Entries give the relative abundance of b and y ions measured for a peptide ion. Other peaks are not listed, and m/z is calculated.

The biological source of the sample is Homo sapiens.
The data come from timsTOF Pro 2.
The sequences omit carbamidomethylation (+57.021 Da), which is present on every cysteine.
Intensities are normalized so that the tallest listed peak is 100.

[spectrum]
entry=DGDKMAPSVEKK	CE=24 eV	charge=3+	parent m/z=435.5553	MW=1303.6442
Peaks
(274.11,59) (b5^2)
(275.21,23) (y2)
(288.08,23) (b3)
(344.21,36) (y6^2)
(358.16,34) (b7^2)
(404.25,34) (y3)
(416.18,47) (b4)
(503.32,13) (y4)
(509.29,32) (y9^2)
(547.22,36) (b5)
(579.78,53) (b11^2)
(590.35,65) (y5)
(595.32,54) (y11^2)
(618.26,47) (b6)
(687.40,100) (y6)
(758.44,16) (y7)
(802.34,22) (b8)
(889.48,22) (y8)

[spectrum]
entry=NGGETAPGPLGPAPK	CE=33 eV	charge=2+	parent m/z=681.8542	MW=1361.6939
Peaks
(358.14,62) (b4)
(459.18,74) (b5)
(530.22,26) (b6)
(679.41,57) (y7)
(833.49,89) (y9)
(894.43,100) (b10)
(904.53,55) (y10)
(1005.57,81) (y11)
(1134.62,51) (y12)

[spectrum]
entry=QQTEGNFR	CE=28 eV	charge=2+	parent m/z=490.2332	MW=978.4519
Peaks
(257.12,34) (b2)
(322.19,32) (y2)
(436.23,35) (y3)
(493.25,71) (y4)
(544.24,33) (b5)
(622.29,65) (y5)
(723.34,100) (y6)
(805.35,26) (b7)
(851.40,17) (y7)

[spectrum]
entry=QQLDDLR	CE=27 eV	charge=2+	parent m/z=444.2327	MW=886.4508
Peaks
(257.12,7) (b2)
(288.20,45) (y2)
(370.21,6) (b3)
(403.23,24) (y3)
(518.26,69) (y4)
(631.34,100) (y5)
(713.35,6) (b6)
(759.40,21) (y6)

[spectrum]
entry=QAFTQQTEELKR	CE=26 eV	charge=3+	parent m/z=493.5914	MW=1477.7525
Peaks
(273.17,10) (y4^2)
(303.21,26) (y2)
(347.17,20) (b3)
(388.22,38) (y6^2)
(416.30,52) (y3)
(448.22,27) (b4)
(452.25,49) (y7^2)
(516.28,42) (y8^2)
(545.34,97) (y4)
(566.80,81) (y9^2)
(576.28,15) (b5)
(640.34,100) (y10^2)
(674.38,85) (y5)
(675.85,14) (y11^2)
(704.34,8) (b6)
(775.43,99) (y6)
(805.38,6) (b7)
(903.49,53) (y7)
(1031.55,8) (y8)
(1132.60,6) (y9)

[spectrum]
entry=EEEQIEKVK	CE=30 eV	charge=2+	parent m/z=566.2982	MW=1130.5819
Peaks
(246.18,33) (y2)
(259.09,21) (b2)
(374.28,65) (y3)
(388.14,58) (b3)
(503.32,86) (y4)
(516.19,77) (b4)
(616.40,62) (y5)
(629.28,40) (b5)
(744.46,100) (y6)
(758.32,59) (b6)
(873.50,59) (y7)
(886.42,35) (b7)
(985.48,28) (b8)
(1002.55,18) (y8)

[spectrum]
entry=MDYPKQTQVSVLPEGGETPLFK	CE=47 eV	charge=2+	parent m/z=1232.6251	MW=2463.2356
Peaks
(635.29,100) (b5)
(763.34,89) (b6)
(1074.55,93) (y10)
(1091.52,42) (b9)
(1277.62,47) (b11)

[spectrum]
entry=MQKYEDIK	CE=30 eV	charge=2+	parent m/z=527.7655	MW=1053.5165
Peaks
(260.11,9) (b2)
(260.20,34) (y2)
(375.22,13) (y3)
(388.20,14) (b3)
(504.27,33) (y4)
(551.26,15) (b4)
(667.33,61) (y5)
(680.31,7) (b5)
(795.33,32) (b6)
(795.42,100) (y6)
(908.42,1) (b7)
(923.48,26) (y7)

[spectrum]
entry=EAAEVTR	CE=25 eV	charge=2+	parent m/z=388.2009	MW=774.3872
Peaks
(201.09,42) (b2)
(276.17,68) (y2)
(375.24,96) (y3)
(504.28,77) (y4)
(575.31,100) (y5)
(601.28,29) (b6)
(646.35,44) (y6)

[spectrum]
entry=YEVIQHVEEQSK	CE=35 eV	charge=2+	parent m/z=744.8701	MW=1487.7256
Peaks
(293.11,58) (b2)
(362.20,100) (y3)
(392.18,75) (b3)
(491.25,38) (y4)
(620.29,73) (y5)
(719.36,11) (y6)
(770.38,29) (b6)
(856.42,48) (y7)
(984.47,64) (y8)
(998.49,29) (b8)
(1097.56,61) (y9)
(1196.63,48) (y10)